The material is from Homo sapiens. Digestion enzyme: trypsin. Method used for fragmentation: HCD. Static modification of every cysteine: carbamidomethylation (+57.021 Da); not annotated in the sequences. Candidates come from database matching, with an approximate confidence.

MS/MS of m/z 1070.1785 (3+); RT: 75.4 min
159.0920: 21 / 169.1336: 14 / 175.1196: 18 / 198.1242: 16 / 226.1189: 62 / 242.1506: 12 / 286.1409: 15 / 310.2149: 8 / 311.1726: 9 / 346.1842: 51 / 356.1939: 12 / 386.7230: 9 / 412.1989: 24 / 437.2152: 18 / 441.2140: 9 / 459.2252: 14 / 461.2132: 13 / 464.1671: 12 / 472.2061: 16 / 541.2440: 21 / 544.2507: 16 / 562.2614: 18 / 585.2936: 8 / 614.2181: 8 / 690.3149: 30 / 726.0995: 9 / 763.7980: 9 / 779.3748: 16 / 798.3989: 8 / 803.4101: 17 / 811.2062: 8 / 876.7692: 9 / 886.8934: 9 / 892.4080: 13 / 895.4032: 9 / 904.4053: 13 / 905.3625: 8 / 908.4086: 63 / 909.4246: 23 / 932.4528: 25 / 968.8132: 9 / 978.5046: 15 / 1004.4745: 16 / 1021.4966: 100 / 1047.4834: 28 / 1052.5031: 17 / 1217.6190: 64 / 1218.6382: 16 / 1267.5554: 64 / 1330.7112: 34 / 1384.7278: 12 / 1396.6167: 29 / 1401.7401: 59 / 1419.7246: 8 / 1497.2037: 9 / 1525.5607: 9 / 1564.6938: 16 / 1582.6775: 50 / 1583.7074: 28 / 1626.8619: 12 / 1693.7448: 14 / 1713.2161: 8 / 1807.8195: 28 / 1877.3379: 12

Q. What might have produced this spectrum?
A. [Carbamyl]-ELDALGHELPVLAPQWEGYDELQTDGNR 99%

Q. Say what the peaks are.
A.
* 175.1196 = y1
* 346.1842 = y3
* 461.2132 = y4
* 562.2614 = y5
* 690.3149 = y6
* 803.4101 = y7
* 932.4528 = y8
* 1047.4834 = y9
* 1267.5554 = y11
* 1396.6167 = y12
* 1582.6775 = y13
* 1807.8195 = y15
* 904.4053 = y15++
* 286.1409 = b2
* 472.2061 = b4
* 585.2936 = b5
* 779.3748 = b7
* 908.4086 = b8
* 1021.4966 = b9
* 1217.6190 = b11
* 1330.7112 = b12
* 1401.7401 = b13
* 1626.8619 = b15
* 544.2507 = y5-H2O
* 1564.6938 = y13-H2O
* 1693.7448 = y14-NH3
* 895.4032 = y15-H2O++
* 198.1242 = internal PQ-CO
* 226.1189 = internal PQ
* 242.1506 = internal LQ
* 310.2149 = internal LPV
* 412.1989 = internal PQW
* 437.2152 = internal LGHE
* 541.2440 = internal PQWE
* 159.0920 = immonium W

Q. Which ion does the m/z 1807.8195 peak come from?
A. m/z 1807.8195: y15, the last 15 residues (PQWEGYDELQTDGNR), charge 1+.

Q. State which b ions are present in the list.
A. b2, b4, b5, b7, b8, b9, b11, b12, b13 and b15.